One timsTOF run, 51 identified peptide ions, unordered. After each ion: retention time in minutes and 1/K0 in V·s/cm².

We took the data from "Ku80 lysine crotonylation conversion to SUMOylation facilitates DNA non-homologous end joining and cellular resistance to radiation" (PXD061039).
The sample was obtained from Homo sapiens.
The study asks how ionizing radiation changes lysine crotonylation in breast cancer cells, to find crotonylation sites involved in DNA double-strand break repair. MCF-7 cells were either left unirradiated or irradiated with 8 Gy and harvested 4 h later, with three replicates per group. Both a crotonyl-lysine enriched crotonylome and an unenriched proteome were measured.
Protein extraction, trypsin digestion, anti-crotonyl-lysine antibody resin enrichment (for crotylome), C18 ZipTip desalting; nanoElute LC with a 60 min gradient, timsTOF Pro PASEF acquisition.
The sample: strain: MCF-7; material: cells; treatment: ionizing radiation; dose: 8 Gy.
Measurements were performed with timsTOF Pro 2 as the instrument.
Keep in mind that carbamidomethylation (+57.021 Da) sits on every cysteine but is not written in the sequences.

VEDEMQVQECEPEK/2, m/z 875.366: 15.2 min, 1/K0 1.074
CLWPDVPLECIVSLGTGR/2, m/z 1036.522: 84.5 min, 1/K0 1.206
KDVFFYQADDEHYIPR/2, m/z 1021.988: 37.7 min, 1/K0 1.184
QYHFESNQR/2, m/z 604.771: 2.9 min, 1/K0 0.909
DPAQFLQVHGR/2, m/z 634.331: 25.0 min, 1/K0 0.936
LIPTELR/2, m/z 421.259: 37.7 min, 1/K0 0.814
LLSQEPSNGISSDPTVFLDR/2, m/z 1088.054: 56.5 min, 1/K0 1.215
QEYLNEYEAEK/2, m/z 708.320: 17.7 min, 1/K0 1.000
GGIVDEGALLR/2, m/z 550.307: 37.4 min, 1/K0 0.893
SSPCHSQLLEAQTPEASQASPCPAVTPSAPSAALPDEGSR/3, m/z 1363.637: 43.6 min, 1/K0 1.142
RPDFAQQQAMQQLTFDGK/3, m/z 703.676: 37.1 min, 1/K0 0.866
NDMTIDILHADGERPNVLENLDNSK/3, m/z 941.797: 57.9 min, 1/K0 1.065
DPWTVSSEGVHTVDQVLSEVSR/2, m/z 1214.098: 78.8 min, 1/K0 1.324
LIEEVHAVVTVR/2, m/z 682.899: 30.8 min, 1/K0 1.004
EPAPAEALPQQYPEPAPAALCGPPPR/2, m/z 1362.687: 50.8 min, 1/K0 1.338
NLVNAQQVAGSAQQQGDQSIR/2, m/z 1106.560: 27.3 min, 1/K0 1.217
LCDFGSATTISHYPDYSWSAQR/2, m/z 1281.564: 47.8 min, 1/K0 1.309
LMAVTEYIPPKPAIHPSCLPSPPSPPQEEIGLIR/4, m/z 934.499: 67.6 min, 1/K0 0.929
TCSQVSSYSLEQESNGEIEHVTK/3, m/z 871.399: 30.2 min, 1/K0 1.012
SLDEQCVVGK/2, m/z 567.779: 11.8 min, 1/K0 0.875
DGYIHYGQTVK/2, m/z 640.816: 13.1 min, 1/K0 0.963
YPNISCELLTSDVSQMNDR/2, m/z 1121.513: 57.6 min, 1/K0 1.239
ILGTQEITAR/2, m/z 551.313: 21.0 min, 1/K0 0.873
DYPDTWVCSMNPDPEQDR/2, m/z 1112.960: 52.4 min, 1/K0 1.196
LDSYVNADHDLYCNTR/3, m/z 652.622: 24.8 min, 1/K0 0.851
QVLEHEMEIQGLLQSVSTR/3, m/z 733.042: 60.7 min, 1/K0 0.907
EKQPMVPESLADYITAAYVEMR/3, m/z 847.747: 80.6 min, 1/K0 0.969
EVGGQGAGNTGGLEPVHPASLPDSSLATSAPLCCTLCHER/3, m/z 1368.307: 52.5 min, 1/K0 1.169
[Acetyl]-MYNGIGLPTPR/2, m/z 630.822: 60.5 min, 1/K0 0.936
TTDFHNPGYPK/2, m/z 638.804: 9.0 min, 1/K0 0.948
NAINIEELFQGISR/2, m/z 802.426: 77.8 min, 1/K0 1.054
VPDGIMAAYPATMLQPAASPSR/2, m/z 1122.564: 63.0 min, 1/K0 1.273
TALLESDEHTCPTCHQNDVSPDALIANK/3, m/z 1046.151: 35.2 min, 1/K0 1.077
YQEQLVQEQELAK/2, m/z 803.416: 25.5 min, 1/K0 1.070
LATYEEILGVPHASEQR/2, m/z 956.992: 41.4 min, 1/K0 1.186
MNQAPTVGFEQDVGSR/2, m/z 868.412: 29.5 min, 1/K0 1.084
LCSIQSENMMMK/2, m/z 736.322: 27.8 min, 1/K0 1.019
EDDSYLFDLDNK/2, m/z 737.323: 49.6 min, 1/K0 1.012
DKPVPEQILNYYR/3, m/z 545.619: 44.5 min, 1/K0 0.818
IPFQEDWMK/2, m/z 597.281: 46.7 min, 1/K0 0.922
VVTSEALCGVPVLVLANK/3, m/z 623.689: 68.3 min, 1/K0 0.937
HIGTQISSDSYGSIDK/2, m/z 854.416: 18.1 min, 1/K0 1.095
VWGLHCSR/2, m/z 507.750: 9.1 min, 1/K0 0.877
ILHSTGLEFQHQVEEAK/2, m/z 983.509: 21.4 min, 1/K0 1.268
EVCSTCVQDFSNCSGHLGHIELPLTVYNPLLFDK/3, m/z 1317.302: 78.0 min, 1/K0 1.241
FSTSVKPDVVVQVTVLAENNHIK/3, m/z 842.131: 54.9 min, 1/K0 1.128
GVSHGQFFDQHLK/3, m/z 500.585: 12.8 min, 1/K0 0.830
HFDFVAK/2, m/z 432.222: 12.4 min, 1/K0 0.842
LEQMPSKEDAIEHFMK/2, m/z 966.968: 32.5 min, 1/K0 1.165
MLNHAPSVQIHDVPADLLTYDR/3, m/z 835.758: 51.1 min, 1/K0 0.978
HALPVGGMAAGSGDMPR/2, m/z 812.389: 23.2 min, 1/K0 1.055